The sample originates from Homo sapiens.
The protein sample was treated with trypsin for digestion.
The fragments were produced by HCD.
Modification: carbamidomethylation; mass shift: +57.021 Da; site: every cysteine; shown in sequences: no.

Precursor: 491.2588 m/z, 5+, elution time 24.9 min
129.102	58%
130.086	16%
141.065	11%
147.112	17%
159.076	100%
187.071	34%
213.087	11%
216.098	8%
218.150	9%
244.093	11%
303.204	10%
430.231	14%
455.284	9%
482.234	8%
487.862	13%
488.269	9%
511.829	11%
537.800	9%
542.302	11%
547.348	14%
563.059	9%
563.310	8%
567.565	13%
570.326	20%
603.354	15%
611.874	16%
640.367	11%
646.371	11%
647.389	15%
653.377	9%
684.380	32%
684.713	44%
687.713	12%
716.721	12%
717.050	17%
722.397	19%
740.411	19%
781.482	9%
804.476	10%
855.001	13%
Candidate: DATNDQVTKDAAEAIKKHNVGVK
P(correct): 0.99
PTMs: none; Precursor mass error: -5.8 ppm; Matched intensity: 75%; Bond coverage: 16 of 22; Protein: Isocitrate dehydrogenase [NADP] cytoplasmic (IDH1, O75874); Residues the ladder does not order: D1-A2, D5-Q6, D10-A11, H18-V20, G21-V22
Annotation:
129.102	58% y1-H2O
130.086	16% y1-NH3
141.065	11% ?
147.112	17% y1
159.076	100% a2
187.071	34% b2
213.087	11% ?
216.098	8% int(TN)
218.150	9% ?
244.093	11% int(DQ)
303.204	10% y3
430.231	14% ?
455.284	9% y8++
482.234	8% ?
487.862	13% precursor-NH3^5
488.269	9% ?
511.829	11% y9++
537.800	9% ?
542.302	11% ?
547.348	14% y10++
563.059	9% ?
563.310	8% ?
567.565	13% ?
570.326	20% y16+++
603.354	15% y17+++
611.874	16% y11++
640.367	11% ?
646.371	11% ?
647.389	15% y12++
653.377	9% y6
684.380	32% y19+++
684.713	44% y19+++ isotope
687.713	12% ?
716.721	12% ?
717.050	17% ?
722.397	19% y20+++
740.411	19% y14++
781.482	9% y7
804.476	10% y15++
855.001	13% y16++